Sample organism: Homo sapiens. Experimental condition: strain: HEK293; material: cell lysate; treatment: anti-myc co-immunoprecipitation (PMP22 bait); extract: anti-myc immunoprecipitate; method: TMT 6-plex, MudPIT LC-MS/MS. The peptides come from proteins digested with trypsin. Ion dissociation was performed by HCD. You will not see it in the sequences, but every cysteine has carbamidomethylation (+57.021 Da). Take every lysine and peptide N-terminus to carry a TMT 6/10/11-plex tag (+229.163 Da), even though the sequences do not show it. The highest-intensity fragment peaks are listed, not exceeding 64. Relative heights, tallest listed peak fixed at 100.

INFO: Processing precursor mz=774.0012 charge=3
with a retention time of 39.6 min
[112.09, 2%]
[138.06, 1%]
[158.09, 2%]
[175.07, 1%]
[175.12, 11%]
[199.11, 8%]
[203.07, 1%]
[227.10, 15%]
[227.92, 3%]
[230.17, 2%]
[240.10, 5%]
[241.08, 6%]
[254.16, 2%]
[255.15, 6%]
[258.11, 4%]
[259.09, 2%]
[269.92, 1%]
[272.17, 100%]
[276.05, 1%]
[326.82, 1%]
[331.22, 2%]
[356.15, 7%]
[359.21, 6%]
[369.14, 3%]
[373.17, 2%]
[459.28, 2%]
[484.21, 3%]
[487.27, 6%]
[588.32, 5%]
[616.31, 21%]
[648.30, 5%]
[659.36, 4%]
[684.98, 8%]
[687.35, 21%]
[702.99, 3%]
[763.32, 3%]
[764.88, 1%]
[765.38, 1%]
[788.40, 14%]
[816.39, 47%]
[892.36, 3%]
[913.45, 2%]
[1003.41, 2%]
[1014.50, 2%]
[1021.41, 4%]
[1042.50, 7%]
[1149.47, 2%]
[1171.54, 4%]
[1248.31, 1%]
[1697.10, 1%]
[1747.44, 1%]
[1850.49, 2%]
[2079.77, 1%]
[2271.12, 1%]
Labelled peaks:
| m/z | ion |
|---|---|
| 112.09 | imm R-NH3 |
| 158.09 | y1-NH3 |
| 175.07 | int(SS) |
| 175.12 | y1 |
| 199.11 | int(EP-CO) |
| 203.07 | int(DS) |
| 227.10 | int(EP) |
| 230.17 | cleaved tag |
| 240.10 | int(QE-H2O) |
| 241.08 | int(EE-H2O) |
| 254.16 | y2-H2O |
| 255.15 | y2-NH3 |
| 258.11 | int(QE) |
| 259.09 | int(EE) |
| 272.17 | y2 |
| 331.22 | a1 |
| 356.15 | int(EPE) |
| 359.21 | b1 |
| 459.28 | a2 |
| 484.21 | int(PEEQ) |
| 487.27 | b2 |
| 588.32 | a3 |
| 616.31 | b3 |
| 648.30 | y6 |
| 659.36 | a4 |
| 687.35 | b4 |
| 763.32 | y7 |
| 788.40 | a5 |
| 816.39 | b5 |
| 892.36 | y8 |
| 913.45 | b6 |
| 1003.41 | y9-H2O |
| 1014.50 | a7 |
| 1021.41 | y9 |
| 1042.50 | b7 |
| 1149.47 | y10 |
| 1171.54 | b8 |
Putative peptide: EQEAEPEEQEEDSSSDPR
Estimated probability: 99%
Mods: only the fixed ones | Chemical formula: C89[13C]4H143N24[15N]O44 | Precursor error: -0.3 ppm | Matched intensity: 91% | From protein: Microfibrillar-associated protein 1 (MFAP1, P55081) | Position in protein: 68-85 | Observed mass: 2318.982 Da | Residues whose order the peaks leave open: S13-D16